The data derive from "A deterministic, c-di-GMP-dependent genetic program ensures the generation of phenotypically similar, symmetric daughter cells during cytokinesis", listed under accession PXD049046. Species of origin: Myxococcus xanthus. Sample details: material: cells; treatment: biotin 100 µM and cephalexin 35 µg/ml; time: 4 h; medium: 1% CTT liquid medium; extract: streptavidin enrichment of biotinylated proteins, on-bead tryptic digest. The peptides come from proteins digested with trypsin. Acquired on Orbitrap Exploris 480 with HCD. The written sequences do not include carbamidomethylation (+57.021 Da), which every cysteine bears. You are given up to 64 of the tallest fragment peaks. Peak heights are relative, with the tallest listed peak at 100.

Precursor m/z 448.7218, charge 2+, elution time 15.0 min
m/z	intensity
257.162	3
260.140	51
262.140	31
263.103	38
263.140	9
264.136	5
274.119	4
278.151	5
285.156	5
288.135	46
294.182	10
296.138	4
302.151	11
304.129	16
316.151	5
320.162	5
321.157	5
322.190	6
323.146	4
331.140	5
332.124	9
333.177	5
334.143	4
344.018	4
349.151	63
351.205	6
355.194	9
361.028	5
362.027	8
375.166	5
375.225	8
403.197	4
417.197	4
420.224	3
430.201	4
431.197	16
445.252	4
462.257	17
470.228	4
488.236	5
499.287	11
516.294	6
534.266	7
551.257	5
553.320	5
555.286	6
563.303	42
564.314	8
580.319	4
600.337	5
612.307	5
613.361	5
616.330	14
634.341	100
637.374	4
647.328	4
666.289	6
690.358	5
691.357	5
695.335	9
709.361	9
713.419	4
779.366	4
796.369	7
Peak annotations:
  262.140 y2
  263.103 b2
  302.151 internal FAT-H2O
  316.151 internal SID
  320.162 internal FAT
  334.143 b3
  375.225 y3
  417.197 internal TSID
  462.257 y4
  563.303 y5
  616.330 y6-H2O
  634.341 y6
Ranking:
1. DFATSIDK | 0.99
Monoisotopic mass: 895.4287 Da
Precursor error: +0.4 ppm
Observed mass: 895.429 Da